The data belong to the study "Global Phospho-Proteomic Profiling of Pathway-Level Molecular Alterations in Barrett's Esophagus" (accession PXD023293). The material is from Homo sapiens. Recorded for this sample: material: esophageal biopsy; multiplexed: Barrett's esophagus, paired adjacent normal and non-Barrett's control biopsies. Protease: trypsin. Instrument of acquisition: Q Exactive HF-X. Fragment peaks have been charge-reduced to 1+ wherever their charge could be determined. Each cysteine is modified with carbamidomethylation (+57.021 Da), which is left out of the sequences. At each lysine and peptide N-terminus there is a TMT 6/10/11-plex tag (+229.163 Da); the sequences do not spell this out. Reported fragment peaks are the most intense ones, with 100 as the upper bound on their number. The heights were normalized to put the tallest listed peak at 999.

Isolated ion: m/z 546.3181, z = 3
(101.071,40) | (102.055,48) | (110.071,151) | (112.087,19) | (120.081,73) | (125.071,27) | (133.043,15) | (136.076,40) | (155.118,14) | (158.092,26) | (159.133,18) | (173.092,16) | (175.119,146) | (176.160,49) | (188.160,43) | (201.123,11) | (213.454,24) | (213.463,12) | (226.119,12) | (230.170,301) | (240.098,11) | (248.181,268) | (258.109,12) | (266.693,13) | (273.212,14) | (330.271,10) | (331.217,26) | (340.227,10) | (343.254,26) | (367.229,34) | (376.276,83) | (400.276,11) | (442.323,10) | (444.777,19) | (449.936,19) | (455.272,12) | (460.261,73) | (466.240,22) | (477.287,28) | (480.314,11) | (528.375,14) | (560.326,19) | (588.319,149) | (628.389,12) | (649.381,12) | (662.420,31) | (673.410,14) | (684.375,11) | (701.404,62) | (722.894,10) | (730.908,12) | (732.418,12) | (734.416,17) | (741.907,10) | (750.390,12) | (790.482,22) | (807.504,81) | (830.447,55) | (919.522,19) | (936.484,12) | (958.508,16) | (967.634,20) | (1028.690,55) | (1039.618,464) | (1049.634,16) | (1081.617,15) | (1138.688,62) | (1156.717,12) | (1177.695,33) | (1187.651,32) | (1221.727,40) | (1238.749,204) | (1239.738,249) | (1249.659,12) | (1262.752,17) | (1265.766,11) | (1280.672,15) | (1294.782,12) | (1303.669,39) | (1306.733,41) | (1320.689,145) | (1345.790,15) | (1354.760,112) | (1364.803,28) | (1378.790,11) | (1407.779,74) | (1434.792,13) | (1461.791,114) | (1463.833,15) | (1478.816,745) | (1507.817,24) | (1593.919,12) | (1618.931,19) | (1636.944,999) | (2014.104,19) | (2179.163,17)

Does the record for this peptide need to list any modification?
None.

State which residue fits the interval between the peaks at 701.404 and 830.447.
The gap is 129.043, which matches glutamate (E), residue mass 129.043.

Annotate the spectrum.
175.119 y(1) +R | 266.693 y(2)^2 +K | 340.227 y(3)^2 +F | 807.504 y(4) +Q | 1049.634 y(6) +LE | 1177.695 y(7) +Q | 1306.733 y(8) +E | 331.217 b(1) +T | 460.261 b(2) +E | 588.319 b(3) +Q | 701.404 b(4) +L | 830.447 b(5) +E | 958.508 b(6) +Q | 158.092 y(1)-NH3 | 662.420 y(3)-NH3 | 790.482 y(4)-NH3 | 919.522 y(5)-NH3 | 684.375 b(4)-NH3 | 560.326 a(3) | 673.410 a(4) | 1636.944 precursor | 101.071 immonium Q | 102.055 immonium E | 112.087 immonium R-NH3 | 120.081 immonium F | 230.170 tag ion

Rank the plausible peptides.
#1 TEQLEQFKR (0.99)

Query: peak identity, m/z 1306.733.
The identity of the m/z 1306.733 peak is y(8): the last 8 residues (EQLEQFKR), charge 1+.

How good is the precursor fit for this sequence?
Theoretical m/z = 546.3189, thus error = -1.5 ppm.